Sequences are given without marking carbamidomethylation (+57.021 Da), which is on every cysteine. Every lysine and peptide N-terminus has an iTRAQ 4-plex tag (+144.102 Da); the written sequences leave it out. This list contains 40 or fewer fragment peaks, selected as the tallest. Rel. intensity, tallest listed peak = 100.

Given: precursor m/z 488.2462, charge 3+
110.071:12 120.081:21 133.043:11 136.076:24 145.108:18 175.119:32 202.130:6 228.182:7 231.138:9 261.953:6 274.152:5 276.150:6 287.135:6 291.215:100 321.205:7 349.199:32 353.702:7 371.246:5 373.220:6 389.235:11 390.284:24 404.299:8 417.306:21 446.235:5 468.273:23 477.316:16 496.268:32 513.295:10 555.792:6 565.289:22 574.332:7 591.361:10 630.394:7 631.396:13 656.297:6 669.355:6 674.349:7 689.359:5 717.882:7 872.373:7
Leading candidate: GFFCTDNSVK
P(correct): 0.99
PTMs: only the fixed ones; Formula: C59[13C]6H99N15[15N]2O19S; Cleavages seen: 8 of 9; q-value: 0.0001; Protein: Isoform 2 of Phospholipid phosphatase 1 (Plpp1, Q61469-2); Position in protein: 38-47; Taxon: Mus musculus; Precursor neutral mass: 1461.717 Da; Residues the ladder does not order: T5-D6
Interpreted peaks:
  120.081 Imm-F
  133.043 Imm-C(cam)
  145.108 intact tag
  202.130 b1
  291.215 y1
  321.205 a2
  349.199 b2
  390.284 y2
  468.273 a3
  477.316 y3
  496.268 b3
  574.332 y4-NH3
  591.361 y4
  656.297 b4
  689.359 y5-NH3
  872.373 b6

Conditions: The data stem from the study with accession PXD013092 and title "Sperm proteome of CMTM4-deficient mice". The origin of the sample is Mus musculus. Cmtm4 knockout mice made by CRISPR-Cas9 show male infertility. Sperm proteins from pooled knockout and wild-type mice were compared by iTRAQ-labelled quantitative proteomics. Recorded for this sample: material: sperm; itraq mix: Cmtm4 knockout and wild type. Proteolysis was carried out with trypsin. MS/MS acquired on Q Exactive.